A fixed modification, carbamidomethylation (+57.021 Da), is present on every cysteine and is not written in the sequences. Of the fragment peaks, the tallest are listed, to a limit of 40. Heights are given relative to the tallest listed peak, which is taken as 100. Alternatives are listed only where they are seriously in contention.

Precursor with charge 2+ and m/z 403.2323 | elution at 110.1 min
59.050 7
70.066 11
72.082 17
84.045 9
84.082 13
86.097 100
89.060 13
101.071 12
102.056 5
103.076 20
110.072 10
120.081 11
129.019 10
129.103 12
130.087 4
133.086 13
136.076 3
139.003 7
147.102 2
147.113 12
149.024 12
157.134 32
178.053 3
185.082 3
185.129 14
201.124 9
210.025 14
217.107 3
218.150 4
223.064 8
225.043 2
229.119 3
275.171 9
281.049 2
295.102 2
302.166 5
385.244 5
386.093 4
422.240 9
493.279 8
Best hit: LAQAFGAK, probability 0.50; alternatively IAQAFGAK, probability 0.50
These differ only by I and L, which have the same mass.
Observed mass: 804.450 Da
Peak assignments (first sequence):
147.113 y1
218.150 y2
275.171 y3
422.240 y4
493.279 y5
185.129 b2
129.103 y1-18
130.087 y1-17
201.124 y2-17
157.134 a2
84.045 imm. Q-17
84.082 imm. K-17
86.097 imm. L/I
101.071 imm. Q
120.081 imm. F

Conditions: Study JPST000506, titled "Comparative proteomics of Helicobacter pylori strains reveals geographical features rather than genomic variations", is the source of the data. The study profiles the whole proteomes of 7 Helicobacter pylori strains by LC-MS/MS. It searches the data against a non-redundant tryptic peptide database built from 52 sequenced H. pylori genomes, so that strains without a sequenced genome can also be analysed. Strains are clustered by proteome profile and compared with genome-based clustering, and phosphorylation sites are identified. Sample details: organism: Helicobacter pylori. The proteins were cleaved with trypsin.